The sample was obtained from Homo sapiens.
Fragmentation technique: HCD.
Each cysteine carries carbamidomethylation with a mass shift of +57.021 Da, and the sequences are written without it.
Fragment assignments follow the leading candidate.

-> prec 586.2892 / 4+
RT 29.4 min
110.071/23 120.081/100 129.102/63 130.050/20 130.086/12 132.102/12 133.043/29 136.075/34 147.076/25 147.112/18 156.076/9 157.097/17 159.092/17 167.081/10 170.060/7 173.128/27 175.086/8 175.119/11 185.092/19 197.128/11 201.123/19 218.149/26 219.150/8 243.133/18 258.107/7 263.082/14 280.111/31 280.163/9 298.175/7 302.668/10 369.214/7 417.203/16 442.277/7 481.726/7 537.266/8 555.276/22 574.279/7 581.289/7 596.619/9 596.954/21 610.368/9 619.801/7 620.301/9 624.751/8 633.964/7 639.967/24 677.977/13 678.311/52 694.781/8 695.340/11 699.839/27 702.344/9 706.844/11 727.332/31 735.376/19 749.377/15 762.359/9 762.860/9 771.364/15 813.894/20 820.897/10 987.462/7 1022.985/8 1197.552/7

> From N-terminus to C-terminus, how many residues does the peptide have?
Number of residues: 21.

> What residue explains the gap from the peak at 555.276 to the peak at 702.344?
The interval measures 147.068 and matches phenylalanine (F), residue mass 147.068.

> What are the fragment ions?
147.112 [y1+ +K], 218.149 [y2+ +A], 581.289 [y5+ +YAE], 695.340 [y6+ +N], 1197.552 [y10+], 706.844 [y12++ +SK], 771.364 [y13++ +E], 820.897 [y14++ +V], 596.619 [y15+++ +F], 987.462 [y17++ +AD], 1022.985 [y18++ +A], 185.092 [b2+ +PS], 298.175 [b3+ +L], 369.214 [b4+ +A], 555.276 [b6+ +AD], 702.344 [b7+ +F], 129.102 [y1-H2O+], 130.086 [y1-NH3+], 201.123 [y2-NH3+], 678.311 [y6-NH3+], 762.359 [y13-H2O++], 167.081 [b2-H2O+], 280.163 [b3-H2O+], 537.266 [b6-H2O+], 157.097 [a2+], 258.107 [AAD internal], 120.081 [Imm-F], 133.043 [Imm-C(cam)], 136.075 [Imm-Y], 762.860 [y13-H2O++ 13C]

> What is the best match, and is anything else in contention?
* PSLAADFVESKDVCKNYAEAK, near certain

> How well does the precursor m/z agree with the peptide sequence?
Theoretical m/z = 586.2888, thus error = +0.7 ppm.

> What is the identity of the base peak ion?
The peak at m/z 120.081 comes from Imm-F, that is, the immonium ion of phenylalanine.

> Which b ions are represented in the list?
b2, b3, b4, b6 and b7.